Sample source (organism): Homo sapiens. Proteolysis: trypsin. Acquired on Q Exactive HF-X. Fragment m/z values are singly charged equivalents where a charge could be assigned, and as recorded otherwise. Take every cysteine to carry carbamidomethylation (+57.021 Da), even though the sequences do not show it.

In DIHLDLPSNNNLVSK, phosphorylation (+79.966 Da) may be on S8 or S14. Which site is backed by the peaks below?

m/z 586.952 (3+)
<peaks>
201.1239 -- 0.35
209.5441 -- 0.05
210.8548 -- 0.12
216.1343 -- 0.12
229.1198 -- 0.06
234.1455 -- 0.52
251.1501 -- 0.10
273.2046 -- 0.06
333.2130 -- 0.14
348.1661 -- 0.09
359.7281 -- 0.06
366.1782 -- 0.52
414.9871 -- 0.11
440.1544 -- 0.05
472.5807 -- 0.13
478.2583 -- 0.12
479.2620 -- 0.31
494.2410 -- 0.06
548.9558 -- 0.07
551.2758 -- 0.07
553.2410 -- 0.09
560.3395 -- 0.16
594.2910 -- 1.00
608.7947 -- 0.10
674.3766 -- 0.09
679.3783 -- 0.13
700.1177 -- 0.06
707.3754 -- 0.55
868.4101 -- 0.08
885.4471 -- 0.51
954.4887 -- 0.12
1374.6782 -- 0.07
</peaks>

Site = S8; peptide = DIHLDLPS[Phospho]NNNLVSK. Placement on S8 fits y2 at 234.1455, y3 at 333.2130 and y5 at 560.3395; placement on S14 does not.

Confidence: firm, 99%
Annotation: 234.1455 (y2), 333.2130 (y3), 560.3395 (y5), 674.3766 (y6), 229.1198 (b2), 366.1782 (b3), 479.2620 (b4), 594.2910 (b5), 707.3754 (b6), 216.1343 (y2-H2O), 348.1661 (b3-H2O), 551.2758 (b10-H3PO4^2+), 201.1239 (a2), 679.3783 (a6), 251.1501 (int IH)